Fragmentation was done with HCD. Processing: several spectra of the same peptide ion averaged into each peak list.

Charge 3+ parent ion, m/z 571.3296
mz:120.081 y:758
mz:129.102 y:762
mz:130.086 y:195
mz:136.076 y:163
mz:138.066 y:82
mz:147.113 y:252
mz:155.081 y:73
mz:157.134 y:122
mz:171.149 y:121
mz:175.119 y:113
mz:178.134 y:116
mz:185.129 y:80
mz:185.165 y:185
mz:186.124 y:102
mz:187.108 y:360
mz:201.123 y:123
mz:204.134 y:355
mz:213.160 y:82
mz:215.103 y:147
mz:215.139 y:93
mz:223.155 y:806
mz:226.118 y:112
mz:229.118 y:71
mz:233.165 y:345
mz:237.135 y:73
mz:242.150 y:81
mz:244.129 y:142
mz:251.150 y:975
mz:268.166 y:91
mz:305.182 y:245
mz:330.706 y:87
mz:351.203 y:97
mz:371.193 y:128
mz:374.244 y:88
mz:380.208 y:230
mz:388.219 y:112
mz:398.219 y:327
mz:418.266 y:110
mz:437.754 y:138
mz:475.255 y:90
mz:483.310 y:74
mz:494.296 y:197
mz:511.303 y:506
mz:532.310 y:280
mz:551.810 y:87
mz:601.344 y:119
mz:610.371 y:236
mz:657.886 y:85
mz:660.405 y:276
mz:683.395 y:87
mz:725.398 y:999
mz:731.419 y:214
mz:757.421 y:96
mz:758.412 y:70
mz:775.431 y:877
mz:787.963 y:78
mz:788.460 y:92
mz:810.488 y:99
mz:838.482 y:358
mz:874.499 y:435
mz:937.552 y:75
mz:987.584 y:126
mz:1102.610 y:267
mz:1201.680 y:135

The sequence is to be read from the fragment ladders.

The precursor at m/z 571.3296, charge 3+, has a neutral mass of 1710.967 Da.

We read the y series from the C-terminus, starting from water plus a proton (19.018):
y1 147.113: +128.095 = K
y2 204.134: +57.021 = G
y3 305.182: +101.048 = T
y4 418.266: +113.084 = L/I
y5 532.310: +114.044 = N
y6 660.405: +128.095 = K
y7 775.431: +115.026 = D
y8 874.499: +99.068 = V
y9 987.584: +113.085 = L/I
y10 1102.610: +115.026 = D
y11 1201.680: +99.070 = V
Going from the last y ion to the whole peptide (MH+): 510.29 = an unassigned stretch

b series read N-terminus first; origin at a proton (1.007):
b2 251.150: +250.143 = possibly H + L/I (order not shown)
b3 398.219: +147.069 = F
b4 511.303: +113.084 = L/I
b5 610.371: +99.068 = V
b6 725.398: +115.027 = D
b7 838.482: +113.084 = L/I
b8 937.552: +99.070 = V

These steps get as far as <250.143>FLVDLVDKNLTGK, leaving the gaps open. Each L may be isoleucine.

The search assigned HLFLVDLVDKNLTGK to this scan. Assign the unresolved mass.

250.143 = HL (calculated 250.143)
The whole peptide comes to 1710.967 Da, against 1710.967 measured.

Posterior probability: 0.99
Fragment matches: F immonium 120.081, y1-H2O 129.102, y1-NH3 130.086, y1 147.113, internal-LV-CO 185.165, y2-H2O 186.124, y2-NH3 187.108, y4-NH3(2+) 201.123, y2 204.134, internal-LV 213.160, internal-VD 215.103, internal-LT 215.139, a2 223.155, internal-DL 229.118, internal-DK 244.129, b2 251.150, y3 305.182, y6(2+) 330.706, internal-LFL 374.244, b3-H2O 380.208, y7(2+) 388.219, b3 398.219, y4 418.266, y8(2+) 437.754, internal-FLVD 475.255, a4 483.310, y9(2+) 494.296, b4 511.303, y5 532.310, y10(2+) 551.810, y11(2+) 601.344, b5 610.371, y12(2+) 657.886, y6 660.405, b6 725.398, y13(2+) 731.419, y7-H2O 757.421, y7-NH3 758.412, y7 775.431, y14(2+) 787.963, y14(2+)+i 788.460, a7 810.488, b7 838.482, y8 874.499, b8 937.552, y9 987.584, y10 1102.610, y11 1201.680